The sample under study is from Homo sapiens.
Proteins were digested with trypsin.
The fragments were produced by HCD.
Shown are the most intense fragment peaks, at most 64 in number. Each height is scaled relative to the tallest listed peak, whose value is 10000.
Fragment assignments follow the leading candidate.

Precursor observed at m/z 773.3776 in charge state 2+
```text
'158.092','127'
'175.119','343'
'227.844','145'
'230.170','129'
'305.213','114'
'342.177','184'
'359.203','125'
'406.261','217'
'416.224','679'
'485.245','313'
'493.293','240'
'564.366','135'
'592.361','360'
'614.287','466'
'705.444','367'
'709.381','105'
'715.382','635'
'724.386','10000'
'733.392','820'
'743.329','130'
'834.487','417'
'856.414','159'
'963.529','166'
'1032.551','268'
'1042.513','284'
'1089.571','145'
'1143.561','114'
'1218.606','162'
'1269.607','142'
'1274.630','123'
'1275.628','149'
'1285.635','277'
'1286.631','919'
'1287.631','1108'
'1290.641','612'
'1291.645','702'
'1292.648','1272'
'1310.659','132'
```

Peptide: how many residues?
11 residues in total.

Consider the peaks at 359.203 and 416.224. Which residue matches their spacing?
Measured gap 57.021 versus residue mass 57.021: a match to glycine (G).

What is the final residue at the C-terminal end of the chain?
R (arginine).

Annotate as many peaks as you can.
175.119 → y1 +R
359.203 → y3 +PS
416.224 → y4 +G
406.261 → b1 +(tmtpro)-T
493.293 → b2 +S
592.361 → b3 +V
705.444 → b4 +L
834.487 → b5 +E
963.529 → b6 +E
158.092 → y1-NH3
342.177 → y3-NH3
485.245 → y5-H3PO4
614.287 → y6-H3PO4
743.329 → y7-H3PO4
856.414 → y8-H3PO4
1042.513 → y10-H3PO4
1032.551 → b7-H3PO4
1089.571 → b8-H3PO4
564.366 → a3
724.386 → precursor-H3PO4^2
305.213 → cleaved tag

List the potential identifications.
(tmtpro)-TSVLEES(ph)GPSR
Match probability: 0.99

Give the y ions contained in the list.
y1, y3 and y4.

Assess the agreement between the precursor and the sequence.
The calculated m/z is 773.3777, so the error is -0.1 ppm.